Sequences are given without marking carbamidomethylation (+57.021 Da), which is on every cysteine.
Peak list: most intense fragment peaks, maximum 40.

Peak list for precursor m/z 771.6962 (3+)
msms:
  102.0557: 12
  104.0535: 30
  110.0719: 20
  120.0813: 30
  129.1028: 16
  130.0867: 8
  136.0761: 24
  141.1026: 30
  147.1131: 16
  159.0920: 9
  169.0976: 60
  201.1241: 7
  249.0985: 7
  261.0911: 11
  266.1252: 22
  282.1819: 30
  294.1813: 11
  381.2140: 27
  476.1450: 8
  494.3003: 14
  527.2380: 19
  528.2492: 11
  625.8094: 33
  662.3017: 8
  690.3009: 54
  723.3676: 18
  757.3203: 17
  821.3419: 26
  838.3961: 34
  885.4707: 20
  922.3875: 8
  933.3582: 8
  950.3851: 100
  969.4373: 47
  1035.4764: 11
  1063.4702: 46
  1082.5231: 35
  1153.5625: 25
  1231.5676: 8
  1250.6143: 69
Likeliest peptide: HQFNYMEIPALMDNDISFK 99%
Chemical formula: C104H153N25O31S2 | Calculated mass: 2312.0606 Da | Explained intensity: 95% | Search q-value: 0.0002 | From protein: Gametocyte surface protein P230 (PFS230, P68874) | Position in protein: 1513-1531 | Species: Plasmodium falciparum | Residues the ladder does not order: H1-Q2, F3-N4, N14-D15
Peak annotations: 102.0557 = immonium E | 104.0535 = immonium M | 110.0719 = immonium H | 120.0813 = immonium F | 129.1028 = y1-H2O+ | 130.0867 = y1-NH3+ | 136.0761 = immonium Y | 141.1026 = internal PA-CO | 147.1131 = y1+ | 169.0976 = internal PA | 201.1241 = internal IS | 249.0985 = b2-NH3+ | 261.0911 = internal ME | 266.1252 = b2+ | 282.1819 = internal IPA | 294.1813 = y2+ | 381.2140 = y3+ | 476.1450 = internal MDND | 494.3003 = y4+ | 527.2380 = b4+ | 528.2492 = internal PALMD | 625.8094 = y11++ | 662.3017 = a5+ | 690.3009 = b5+ | 723.3676 = y6+ | 821.3419 = b6+ | 838.3961 = y7+ | 922.3875 = a7+ | 933.3582 = b7-NH3+ | 950.3851 = b7+ | 969.4373 = y8+ | 1035.4764 = a8+ | 1063.4702 = b8+ | 1082.5231 = y9+ | 1153.5625 = y10+ | 1231.5676 = b10+ | 1250.6143 = y11+

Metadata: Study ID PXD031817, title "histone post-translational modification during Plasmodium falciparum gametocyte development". Sample origin: Plasmodium falciparum 3D7. Recorded for this sample: strain: 3D7; material: gametocytes; extract: acid-extracted histones, in-gel digest. The proteins were cleaved with trypsin. The peptides were measured on Q Exactive Plus.